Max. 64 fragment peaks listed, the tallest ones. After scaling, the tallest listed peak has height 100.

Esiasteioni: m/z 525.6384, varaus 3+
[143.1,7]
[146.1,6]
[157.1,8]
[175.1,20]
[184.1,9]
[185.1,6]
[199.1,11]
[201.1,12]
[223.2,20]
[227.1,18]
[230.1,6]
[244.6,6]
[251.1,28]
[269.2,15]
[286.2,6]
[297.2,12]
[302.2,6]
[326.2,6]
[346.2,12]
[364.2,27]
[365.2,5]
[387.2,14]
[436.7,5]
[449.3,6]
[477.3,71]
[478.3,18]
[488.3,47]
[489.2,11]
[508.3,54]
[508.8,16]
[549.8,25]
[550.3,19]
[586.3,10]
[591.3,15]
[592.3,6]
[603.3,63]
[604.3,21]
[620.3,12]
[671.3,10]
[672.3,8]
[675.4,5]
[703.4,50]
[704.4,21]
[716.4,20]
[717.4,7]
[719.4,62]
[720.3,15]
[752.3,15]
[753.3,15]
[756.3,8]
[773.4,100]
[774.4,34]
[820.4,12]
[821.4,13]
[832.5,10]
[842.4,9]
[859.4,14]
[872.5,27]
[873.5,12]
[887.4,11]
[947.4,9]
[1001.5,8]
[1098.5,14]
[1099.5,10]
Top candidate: HLILPEVGLDGQKR
Match confidence: confident, 99%
Mods: none
Formula: C70H119N21O20
Theoretical neutral mass: 1573.8940 Da
From protein: UBA/THIF-type NAD/FAD binding fold (Tery_1108, Q116V2)
Residues: 22-35
Observed mass: 1573.893 Da
Order not shown by the fragments: G11-K13
Ion assignments:
m/z 157.1: y1-H2O
m/z 175.1: y1
m/z 223.2: a2
m/z 244.6: y4²⁺
m/z 251.1: b2
m/z 286.2: y2-NH3
m/z 302.2: y5²⁺
m/z 346.2: b3-H2O
m/z 364.2: b3
m/z 365.2: b3 iso1
m/z 387.2: y7²⁺
m/z 436.7: y8²⁺
m/z 449.3: a4
m/z 477.3: b4
m/z 478.3: b4 iso1
m/z 488.3: y4
m/z 489.2: y4 iso1
m/z 549.8: y10²⁺
m/z 586.3: y5-NH3
m/z 603.3: y5
m/z 604.3: y5 iso1
m/z 675.4: a6
m/z 703.4: b6
m/z 704.4: b6 iso1
m/z 716.4: y6
m/z 717.4: y6 iso1
m/z 719.4: y13²⁺
m/z 756.3: y7-NH3
m/z 773.4: y7
m/z 774.4: y7 iso1
m/z 859.4: b8
m/z 872.5: y8
m/z 873.5: y8 iso1
m/z 1001.5: y9
m/z 1098.5: y10
m/z 1099.5: y10 iso1

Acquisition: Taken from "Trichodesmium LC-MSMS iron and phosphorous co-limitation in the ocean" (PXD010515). Sample source (organism): Trichodesmium erythraeum IMS101. The sample: strain: IMS101. Peptides were produced with trypsin as the protease. Analysis was carried out on Orbitrap Fusion. Low-resolution MS/MS; allow 0.5 m/z on fragment masses.